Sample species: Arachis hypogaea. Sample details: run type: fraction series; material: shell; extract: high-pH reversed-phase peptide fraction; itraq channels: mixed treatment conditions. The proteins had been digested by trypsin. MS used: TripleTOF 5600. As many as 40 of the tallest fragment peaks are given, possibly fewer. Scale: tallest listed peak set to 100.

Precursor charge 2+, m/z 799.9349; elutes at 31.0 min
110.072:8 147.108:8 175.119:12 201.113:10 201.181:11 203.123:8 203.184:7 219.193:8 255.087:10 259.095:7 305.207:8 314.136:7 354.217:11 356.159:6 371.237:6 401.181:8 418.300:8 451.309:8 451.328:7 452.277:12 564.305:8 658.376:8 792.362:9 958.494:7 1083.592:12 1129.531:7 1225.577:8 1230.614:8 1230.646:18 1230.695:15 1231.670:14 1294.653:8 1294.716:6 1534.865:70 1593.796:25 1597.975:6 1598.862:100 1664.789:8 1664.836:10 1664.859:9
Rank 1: [iTRAQ8plex]-FTM[Oxidation]LQTWPVR
Match confidence: 90%
Calculated monoisotopic mass: 1597.8593 Da
Precursor mass error: -2.6 ppm
Cleavages seen: 4 of 9
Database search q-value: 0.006
Observed mass: 1597.855 Da
Fragment matches: {"y1": 175.12, "y3-NH3": 354.22, "y3": 371.24, "b1": 452.28, "y5": 658.38, "y9-CH4SO": 1083.59, "precursor": 1598.86}